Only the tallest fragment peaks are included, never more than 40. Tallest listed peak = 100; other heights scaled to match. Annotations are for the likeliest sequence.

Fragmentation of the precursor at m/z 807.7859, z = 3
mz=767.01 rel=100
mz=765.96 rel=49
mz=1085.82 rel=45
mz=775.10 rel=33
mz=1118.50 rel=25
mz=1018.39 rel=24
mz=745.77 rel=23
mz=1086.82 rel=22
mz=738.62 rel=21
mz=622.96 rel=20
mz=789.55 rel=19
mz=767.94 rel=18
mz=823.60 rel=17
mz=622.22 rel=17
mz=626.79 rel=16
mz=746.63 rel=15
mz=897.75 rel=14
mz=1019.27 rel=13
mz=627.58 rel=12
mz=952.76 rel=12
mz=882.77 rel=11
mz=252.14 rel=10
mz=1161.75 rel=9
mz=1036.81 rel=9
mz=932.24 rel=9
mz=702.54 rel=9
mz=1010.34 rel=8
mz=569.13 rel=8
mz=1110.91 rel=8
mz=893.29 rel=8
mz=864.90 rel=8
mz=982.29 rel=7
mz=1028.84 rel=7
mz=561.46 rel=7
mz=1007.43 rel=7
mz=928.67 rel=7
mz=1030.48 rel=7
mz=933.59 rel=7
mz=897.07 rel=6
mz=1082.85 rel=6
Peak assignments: 252.14 (y2 +PK[Label:13C(6)15N(2)]) | 561.46 (y5 +PVI) | 626.79 (y11++) | 738.62 (y13++ +SK[Label:13C(6)15N(2)]) | 823.60 (y15++ +GI) | 897.07 (y16++ +F) | 1018.39 (y18++ +NQ) | 1082.85 (y19++ +E) | 1118.50 (y20++ +A) | 745.77 (y20+++) | 1161.75 (y21++ +S) | 775.10 (y21+++) | 1085.82 (b20++)
Best candidate: VSAENQFGISK[Label:13C(6)15N(2)]PLK[Label:13C(6)15N(2)]SEEPVIPK[Label:13C(6)15N(2)] (confidence 99%)
Modifications: a heavy SILAC label on K11, a heavy SILAC label on K14 and a heavy SILAC label on K22 | Elemental formula: C90[13C]18H177N21[15N]6O34 | Error: -0.8 ppm | Matched intensity: 36% | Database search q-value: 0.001 | Source protein: Titin (Ttn, A2ASS6) | Location: 32091-32112

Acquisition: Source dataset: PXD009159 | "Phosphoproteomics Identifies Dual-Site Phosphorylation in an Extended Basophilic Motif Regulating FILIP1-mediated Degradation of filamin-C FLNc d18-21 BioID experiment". The sample was taken from Mus musculus. Protein cleavage by trypsin. For these measurements the instrument was LTQ Orbitrap Elite. The fragment scans are low resolution (about ±0.5 m/z).